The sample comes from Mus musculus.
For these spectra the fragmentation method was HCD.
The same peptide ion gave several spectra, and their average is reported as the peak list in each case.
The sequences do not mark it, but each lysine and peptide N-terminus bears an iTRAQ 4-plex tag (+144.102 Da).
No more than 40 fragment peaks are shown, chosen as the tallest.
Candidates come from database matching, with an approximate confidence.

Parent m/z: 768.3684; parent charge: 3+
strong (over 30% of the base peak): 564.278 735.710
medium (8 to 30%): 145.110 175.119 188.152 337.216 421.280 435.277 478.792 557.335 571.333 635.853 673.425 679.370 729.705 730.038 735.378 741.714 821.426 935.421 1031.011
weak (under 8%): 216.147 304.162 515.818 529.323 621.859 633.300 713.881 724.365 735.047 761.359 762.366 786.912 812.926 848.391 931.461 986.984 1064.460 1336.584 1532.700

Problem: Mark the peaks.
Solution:
175.12  y1
304.16  y2
564.28  y4
216.15  b1
673.43  b4
337.22  b4++
435.28  b6++
478.79  b7++
571.33  b9++
635.85  b10++
679.37  b11++
786.91  b13++
633.30  y5-H3PO4
761.36  y6-H3PO4
848.39  y7-H3PO4
935.42  y8-H3PO4
1064.46  y9-H3PO4
1336.58  y12-H3PO4
1532.70  y14-H3PO4
931.46  y16-H3PO4++
713.88  b12-H2O++
821.43  b14-H3PO4++
188.15  a1
735.71  parent-H3PO4+++
762.37  parent-H2O+++
145.11  tag ion

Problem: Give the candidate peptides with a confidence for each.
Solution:
#1 AQGKPVSGQESSQS[Phospho]PYER, 95%

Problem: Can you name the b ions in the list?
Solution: b1, b4, b6, b7, b9, b10, b11 and b13.